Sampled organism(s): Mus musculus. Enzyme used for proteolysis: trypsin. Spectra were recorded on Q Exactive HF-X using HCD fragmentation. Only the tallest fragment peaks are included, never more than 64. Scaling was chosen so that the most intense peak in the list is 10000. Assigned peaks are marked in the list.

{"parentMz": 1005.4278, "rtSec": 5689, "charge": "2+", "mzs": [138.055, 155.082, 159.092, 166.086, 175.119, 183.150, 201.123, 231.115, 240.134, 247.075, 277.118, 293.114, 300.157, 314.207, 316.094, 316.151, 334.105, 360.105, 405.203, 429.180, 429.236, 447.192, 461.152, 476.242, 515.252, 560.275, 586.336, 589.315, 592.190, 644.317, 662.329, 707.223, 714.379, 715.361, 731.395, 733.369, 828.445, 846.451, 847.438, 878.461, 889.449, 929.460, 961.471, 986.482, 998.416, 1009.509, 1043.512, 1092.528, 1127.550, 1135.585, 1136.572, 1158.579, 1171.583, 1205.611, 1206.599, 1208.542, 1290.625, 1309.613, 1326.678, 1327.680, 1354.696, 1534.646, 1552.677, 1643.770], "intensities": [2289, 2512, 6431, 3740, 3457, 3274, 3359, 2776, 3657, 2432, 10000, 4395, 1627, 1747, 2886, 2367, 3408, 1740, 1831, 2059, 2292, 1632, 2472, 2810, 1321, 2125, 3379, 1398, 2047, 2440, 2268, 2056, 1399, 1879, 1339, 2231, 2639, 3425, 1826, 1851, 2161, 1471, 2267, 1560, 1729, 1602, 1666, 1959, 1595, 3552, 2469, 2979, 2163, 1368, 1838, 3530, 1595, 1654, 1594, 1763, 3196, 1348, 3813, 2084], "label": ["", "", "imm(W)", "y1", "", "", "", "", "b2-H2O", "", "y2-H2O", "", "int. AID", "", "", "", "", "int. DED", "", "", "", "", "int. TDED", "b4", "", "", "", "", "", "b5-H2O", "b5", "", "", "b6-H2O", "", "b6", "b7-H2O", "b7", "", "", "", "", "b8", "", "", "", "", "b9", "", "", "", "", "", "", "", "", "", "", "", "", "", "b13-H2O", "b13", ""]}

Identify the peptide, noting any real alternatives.
1. EKFAWAIDMTDEDYEF, probability 99%

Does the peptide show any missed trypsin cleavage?
1 missed: after K2.

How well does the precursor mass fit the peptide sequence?
Against the calculated m/z of 1005.4273, the error is +0.5 ppm.